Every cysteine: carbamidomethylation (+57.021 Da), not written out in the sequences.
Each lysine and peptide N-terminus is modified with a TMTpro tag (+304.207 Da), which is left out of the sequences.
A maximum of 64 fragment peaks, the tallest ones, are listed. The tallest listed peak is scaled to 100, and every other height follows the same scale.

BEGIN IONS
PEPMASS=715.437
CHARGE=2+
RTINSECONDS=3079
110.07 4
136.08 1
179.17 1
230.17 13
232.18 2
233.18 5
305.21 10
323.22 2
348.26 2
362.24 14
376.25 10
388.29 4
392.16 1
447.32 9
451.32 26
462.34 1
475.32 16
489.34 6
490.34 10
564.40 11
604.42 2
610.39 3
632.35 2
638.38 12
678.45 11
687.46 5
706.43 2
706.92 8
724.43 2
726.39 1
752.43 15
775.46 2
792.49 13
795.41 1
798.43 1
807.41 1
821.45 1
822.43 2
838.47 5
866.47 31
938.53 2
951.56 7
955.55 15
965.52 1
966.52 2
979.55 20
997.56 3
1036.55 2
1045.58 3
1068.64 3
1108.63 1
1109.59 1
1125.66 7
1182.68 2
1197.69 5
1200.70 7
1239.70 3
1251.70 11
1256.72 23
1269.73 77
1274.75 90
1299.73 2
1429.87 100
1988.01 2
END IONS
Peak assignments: 1429.87 parent, 866.47 b5, 451.32 y1, 979.55 b6, 475.32 b2, 955.55 y5, 752.43 b4, 362.24 b1, 792.49 y4, 638.38 b3, 564.40 y2, 678.45 y3, 305.21 cleaved tag, 447.32 a2, 706.92 parent-NH3^2, 951.56 a6, 838.47 a5, 1068.64 y6, 610.39 a3, 775.46 y4-NH3, 938.53 y5-NH3, 706.43 parent-H2O^2, 724.43 a4, 136.08 imm Y, 392.16 internal-YNN
Ranked matches:
1. GIYNNIK (prob. 99%)
Mods: only the fixed ones
Molecular formula: C53[13C]14H110N12[15N]4O17
Calculated mass: 1428.8586 Da
Explained intensity: 51%
Bonds covered: 6 of 6
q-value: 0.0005
Protein match: Calcium-transporting ATPase type 2C member 1 (Atp2c1, Q64566)
Position in protein: 694-700
Measured neutral mass: 1428.859 Da

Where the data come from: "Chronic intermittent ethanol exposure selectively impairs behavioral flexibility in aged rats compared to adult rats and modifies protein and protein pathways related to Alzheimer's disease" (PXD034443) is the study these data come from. This one is from Rattus norvegicus. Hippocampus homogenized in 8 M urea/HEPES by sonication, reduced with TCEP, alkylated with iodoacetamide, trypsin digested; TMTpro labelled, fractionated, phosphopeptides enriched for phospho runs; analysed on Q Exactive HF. Sample conditions: material: hippocampus; time: young adult (8 weeks old at start); tmt mix: ethanol gavage and water gavage rats; fraction: 13. Peptides were produced with trypsin as the protease. Which instrument? Q Exactive HF.